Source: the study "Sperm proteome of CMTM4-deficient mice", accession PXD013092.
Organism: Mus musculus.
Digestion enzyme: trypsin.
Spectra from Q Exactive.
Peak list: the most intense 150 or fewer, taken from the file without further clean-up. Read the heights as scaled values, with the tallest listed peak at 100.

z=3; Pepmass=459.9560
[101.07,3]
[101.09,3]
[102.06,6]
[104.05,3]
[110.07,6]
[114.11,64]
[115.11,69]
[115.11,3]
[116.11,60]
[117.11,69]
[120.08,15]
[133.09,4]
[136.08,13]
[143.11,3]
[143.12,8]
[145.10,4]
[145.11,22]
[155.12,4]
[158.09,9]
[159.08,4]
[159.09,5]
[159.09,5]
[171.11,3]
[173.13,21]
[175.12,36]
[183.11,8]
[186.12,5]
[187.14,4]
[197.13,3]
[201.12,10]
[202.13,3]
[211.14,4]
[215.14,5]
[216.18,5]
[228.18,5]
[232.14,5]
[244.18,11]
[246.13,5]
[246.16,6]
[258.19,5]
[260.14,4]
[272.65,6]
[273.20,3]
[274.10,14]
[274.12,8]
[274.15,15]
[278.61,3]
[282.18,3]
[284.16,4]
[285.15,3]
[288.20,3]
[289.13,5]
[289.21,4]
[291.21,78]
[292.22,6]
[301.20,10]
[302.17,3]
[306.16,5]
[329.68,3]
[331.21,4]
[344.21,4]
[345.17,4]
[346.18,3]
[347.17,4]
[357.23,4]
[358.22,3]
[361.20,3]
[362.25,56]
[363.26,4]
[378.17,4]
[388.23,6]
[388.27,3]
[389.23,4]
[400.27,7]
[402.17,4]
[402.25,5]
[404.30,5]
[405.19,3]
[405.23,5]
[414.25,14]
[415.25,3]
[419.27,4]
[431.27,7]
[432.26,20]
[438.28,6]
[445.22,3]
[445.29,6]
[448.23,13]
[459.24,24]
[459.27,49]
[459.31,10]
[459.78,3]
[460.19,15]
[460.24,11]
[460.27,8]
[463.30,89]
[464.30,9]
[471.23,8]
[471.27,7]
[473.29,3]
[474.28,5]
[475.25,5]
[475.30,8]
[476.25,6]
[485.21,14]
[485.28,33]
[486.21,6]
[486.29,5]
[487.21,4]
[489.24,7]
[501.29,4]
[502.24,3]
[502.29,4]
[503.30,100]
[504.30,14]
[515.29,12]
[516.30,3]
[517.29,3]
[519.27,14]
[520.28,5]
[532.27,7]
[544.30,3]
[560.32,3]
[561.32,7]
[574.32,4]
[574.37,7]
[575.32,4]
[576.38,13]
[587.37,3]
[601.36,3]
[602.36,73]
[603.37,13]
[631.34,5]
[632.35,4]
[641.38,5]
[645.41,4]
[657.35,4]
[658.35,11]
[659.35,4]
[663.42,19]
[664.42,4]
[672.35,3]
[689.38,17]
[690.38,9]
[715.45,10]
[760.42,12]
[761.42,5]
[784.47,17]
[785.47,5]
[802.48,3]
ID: [iTRAQ4plex]-VSTAVLSITAK[iTRAQ4plex]
P(correct): 99%
Alternative assignments: none close
PTMs: an iTRAQ 4-plex tag on the N-terminus and an iTRAQ 4-plex tag on K11
Calculated monoisotopic mass: 1376.8483 Da
Error: -1.5 ppm
Protein's organism: Mus musculus
Precursor neutral mass: 1376.846 Da
Stretches of unproven order: none
Assignments: 114.11 -> reporter, 115.11 -> reporter, 115.11 -> reporter, 116.11 -> reporter, 117.11 -> reporter, 143.12 -> internal AV-CO, 145.11 -> intact tag, 171.11 -> internal AV, 173.13 -> internal LS-CO, 183.11 -> internal LS-H2O, 187.14 -> internal IT-CO, 197.13 -> internal IT-H2O, 201.12 -> internal LS, 215.14 -> internal IT, 216.18 -> a1, 244.18 -> b1, 273.20 -> y1-H2O, 284.16 -> internal SIT-H2O, 291.21 -> y1, 292.22 -> y1 iso1, 302.17 -> internal SIT, 331.21 -> b2, 362.25 -> y2, 363.26 -> y2 iso1, 414.25 -> b3-H2O, 415.25 -> b3-H2O iso1, 432.26 -> b3, 438.28 -> y7++, 445.29 -> y3-H2O, 463.30 -> y3, 464.30 -> y3 iso1, 475.30 -> a4, 485.28 -> b4-H2O, 486.29 -> b4-H2O iso1, 503.30 -> b4, 504.30 -> b4 iso1, 574.37 -> a5, 576.38 -> y4, 602.36 -> b5, 603.37 -> b5 iso1, 645.41 -> y5-H2O, 663.42 -> y5, 664.42 -> y5 iso1, 715.45 -> b6, 784.47 -> b7-H2O, 785.47 -> b7-H2O iso1, 802.48 -> b7